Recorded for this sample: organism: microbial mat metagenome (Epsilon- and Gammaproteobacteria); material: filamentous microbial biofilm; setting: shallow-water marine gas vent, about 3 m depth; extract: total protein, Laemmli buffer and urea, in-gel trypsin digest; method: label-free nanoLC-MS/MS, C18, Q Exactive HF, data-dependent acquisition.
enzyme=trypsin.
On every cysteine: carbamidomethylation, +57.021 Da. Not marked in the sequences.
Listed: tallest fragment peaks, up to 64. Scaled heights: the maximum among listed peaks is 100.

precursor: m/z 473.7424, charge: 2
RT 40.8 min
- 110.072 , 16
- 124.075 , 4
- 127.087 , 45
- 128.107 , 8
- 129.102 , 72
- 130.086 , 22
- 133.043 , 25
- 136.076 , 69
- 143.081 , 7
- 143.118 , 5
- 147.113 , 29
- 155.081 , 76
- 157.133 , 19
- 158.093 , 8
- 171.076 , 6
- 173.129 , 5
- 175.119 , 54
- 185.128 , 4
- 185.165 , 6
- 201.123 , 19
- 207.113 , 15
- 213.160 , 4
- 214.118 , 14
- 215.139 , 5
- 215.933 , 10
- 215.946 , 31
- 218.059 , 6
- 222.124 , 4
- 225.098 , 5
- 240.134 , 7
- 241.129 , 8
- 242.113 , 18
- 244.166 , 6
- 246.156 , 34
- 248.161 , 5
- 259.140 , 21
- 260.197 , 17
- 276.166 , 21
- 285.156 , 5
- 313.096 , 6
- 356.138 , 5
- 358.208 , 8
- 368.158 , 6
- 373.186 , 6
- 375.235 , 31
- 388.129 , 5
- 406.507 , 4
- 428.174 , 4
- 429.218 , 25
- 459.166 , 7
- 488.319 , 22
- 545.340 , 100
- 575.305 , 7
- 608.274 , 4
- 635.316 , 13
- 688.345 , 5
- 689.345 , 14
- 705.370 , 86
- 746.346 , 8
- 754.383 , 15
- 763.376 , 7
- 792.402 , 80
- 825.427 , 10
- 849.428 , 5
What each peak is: a2 = 127.087; C(cam) immonium = 133.043; b2 = 155.081; y1-NH3 = 158.093; int(VT-CO) = 173.129; y1 = 175.119; int(LV-CO) = 185.165; int(VT) = 201.123; int(LV) = 213.160; a3 = 214.118; int(CG) = 218.059; b3 = 242.113; y2-NH3 = 259.140; y2 = 276.166; y3-NH3 = 358.208; y3 = 375.235; b5 = 459.166; y4 = 488.319; y5 = 545.340; y6-NH3 = 688.345; y6 = 705.370; y7 = 792.402; y8 = 849.428
ID: [+26.0157]-AGSCGLVTR
Confidence: probable
Not ruled out: none close
PTMs: an acetaldehyde adduct on the N-terminus; Theoretical neutral mass: 945.4702 Da; Matched intensity: 55%; Bond coverage: 8 of 8